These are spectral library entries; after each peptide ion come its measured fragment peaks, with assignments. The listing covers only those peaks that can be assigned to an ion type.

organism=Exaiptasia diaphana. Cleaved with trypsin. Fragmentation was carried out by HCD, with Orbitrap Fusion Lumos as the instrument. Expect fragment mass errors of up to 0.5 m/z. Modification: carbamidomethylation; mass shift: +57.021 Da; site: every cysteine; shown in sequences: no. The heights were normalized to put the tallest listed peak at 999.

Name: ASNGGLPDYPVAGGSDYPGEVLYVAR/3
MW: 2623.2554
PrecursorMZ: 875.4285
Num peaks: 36
136.01 267 imm Y
175.08 57 y_1
229.07 42 y_2-NH3
246.10 79 y_2
345.18 61 y_3
387.12 26 b_5
482.15 76 b_6-H2O
483.16 120 b_6-NH3
500.15 83 b_6
501.15 31 b_6 13C
502.44 320 y_9²⁺
508.19 116 y_4
509.25 41 y_4 13C
572.23 84 b_12²⁺
621.35 141 y_5
622.29 57 y_5 13C
712.21 30 b_8
720.37 133 y_6
721.28 69 y_6 13C
849.36 74 y_7
850.32 33 y_7 13C
858.22 96 b_9-NH3
859.27 40 b_9-NH3 13C
906.39 206 y_8
907.40 106 y_8 13C
956.95 32 y_18²⁺
1003.40 999 y_9
1004.41 646 y_9 13C
1071.39 43 b_11
1072.35 33 b_11 13C
1166.45 177 y_10
1167.48 109 y_10 13C
1281.50 49 y_11
1282.44 30 y_11 13C
1482.54 40 y_14
1483.52 37 y_14 13C
Probability correct: 99%

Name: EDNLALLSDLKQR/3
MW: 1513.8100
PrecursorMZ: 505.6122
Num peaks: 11
175.14 327 y_1
303.15 180 y_2
359.12 251 b_3
373.81 507 y_6²⁺
430.28 857 y_7²⁺
486.95 999 y_8²⁺
522.39 748 y_9²⁺
659.28 254 y_5
746.33 665 y_6
747.35 194 y_6 13C
859.37 377 y_7
Probability correct: 99%